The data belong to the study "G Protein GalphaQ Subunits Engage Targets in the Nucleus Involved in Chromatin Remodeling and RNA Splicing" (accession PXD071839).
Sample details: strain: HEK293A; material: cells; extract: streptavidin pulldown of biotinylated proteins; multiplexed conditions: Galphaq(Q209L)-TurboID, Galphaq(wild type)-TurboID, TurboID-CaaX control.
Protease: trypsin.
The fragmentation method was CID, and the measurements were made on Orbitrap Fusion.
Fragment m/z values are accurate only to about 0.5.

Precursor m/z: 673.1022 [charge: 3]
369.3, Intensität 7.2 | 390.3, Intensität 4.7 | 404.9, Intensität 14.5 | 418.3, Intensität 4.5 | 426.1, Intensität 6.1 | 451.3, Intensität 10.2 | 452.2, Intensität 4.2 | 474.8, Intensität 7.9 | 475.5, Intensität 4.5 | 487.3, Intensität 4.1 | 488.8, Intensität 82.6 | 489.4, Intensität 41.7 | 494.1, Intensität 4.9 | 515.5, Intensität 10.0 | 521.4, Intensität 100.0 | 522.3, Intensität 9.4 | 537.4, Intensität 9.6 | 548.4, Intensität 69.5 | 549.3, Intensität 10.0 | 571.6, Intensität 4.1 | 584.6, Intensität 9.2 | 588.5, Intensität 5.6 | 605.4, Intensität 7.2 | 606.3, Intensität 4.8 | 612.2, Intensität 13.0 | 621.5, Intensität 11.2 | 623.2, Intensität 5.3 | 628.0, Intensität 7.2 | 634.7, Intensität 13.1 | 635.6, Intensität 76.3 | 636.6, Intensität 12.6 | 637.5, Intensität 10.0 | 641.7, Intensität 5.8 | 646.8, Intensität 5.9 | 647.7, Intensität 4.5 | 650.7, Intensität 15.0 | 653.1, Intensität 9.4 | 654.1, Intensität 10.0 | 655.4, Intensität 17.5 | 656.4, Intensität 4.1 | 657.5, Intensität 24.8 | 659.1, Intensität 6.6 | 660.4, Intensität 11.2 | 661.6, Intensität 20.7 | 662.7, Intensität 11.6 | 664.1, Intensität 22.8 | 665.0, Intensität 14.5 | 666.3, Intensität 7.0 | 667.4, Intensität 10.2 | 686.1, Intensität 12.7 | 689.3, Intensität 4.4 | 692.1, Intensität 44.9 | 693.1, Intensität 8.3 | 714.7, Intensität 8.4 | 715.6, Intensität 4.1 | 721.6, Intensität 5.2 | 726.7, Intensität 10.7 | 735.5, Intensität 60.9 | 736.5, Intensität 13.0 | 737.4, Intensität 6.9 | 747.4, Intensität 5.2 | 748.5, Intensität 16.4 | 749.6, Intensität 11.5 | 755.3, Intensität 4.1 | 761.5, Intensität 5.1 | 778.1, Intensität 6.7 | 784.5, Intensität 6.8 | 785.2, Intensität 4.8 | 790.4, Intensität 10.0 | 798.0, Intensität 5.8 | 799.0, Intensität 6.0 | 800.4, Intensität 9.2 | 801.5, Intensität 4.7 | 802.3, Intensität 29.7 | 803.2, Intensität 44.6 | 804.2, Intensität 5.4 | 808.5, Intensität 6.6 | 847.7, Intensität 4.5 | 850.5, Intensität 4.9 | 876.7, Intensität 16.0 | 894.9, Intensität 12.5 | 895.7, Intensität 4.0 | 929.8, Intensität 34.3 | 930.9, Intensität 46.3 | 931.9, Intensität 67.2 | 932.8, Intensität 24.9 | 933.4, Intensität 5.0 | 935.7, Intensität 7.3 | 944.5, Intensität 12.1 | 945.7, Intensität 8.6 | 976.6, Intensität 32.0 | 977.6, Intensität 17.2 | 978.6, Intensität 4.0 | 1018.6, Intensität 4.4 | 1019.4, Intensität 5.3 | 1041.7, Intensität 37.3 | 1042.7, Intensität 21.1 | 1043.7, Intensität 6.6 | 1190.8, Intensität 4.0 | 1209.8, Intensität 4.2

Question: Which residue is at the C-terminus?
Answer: Lysine (K).

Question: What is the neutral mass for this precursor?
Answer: Result 2016.285 Da; calc: (m/z − 1.00728) × 3.

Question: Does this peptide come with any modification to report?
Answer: Yes. Modification list: a TMTpro tag on the N-terminus, a TMTpro tag on K1 and a TMTpro tag on K11.

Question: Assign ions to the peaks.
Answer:
y7^2+	521.4
b4^2+	488.8
b7^2+	635.6
y2	548.4
b9^2+	735.5
b8^2+	692.1
y7	1041.7
b4	976.6
y7 isotope	1042.7
b4 isotope	977.6
y4	748.5
b2^2+	404.9
y6	944.5
precursor-H2O^3+	667.4
y1	451.3
y2 isotope	549.3
b5^2+	537.4
y6 isotope	945.7
y9^2+	605.4
b2	808.5
y1 isotope	452.2
y9	1209.8

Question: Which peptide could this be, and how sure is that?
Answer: [+304.2071]-K[+304.2071]APAPPVLSPK[+304.2071] [0.99]

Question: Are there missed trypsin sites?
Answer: Missed cleavages: 1; C-terminal to K1.

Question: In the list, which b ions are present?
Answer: b2, b4, b5, b7, b8 and b9.

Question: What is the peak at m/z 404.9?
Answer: m/z 404.9 is identified as b2^2+, representing the first 2 residues (KA), charge 2+.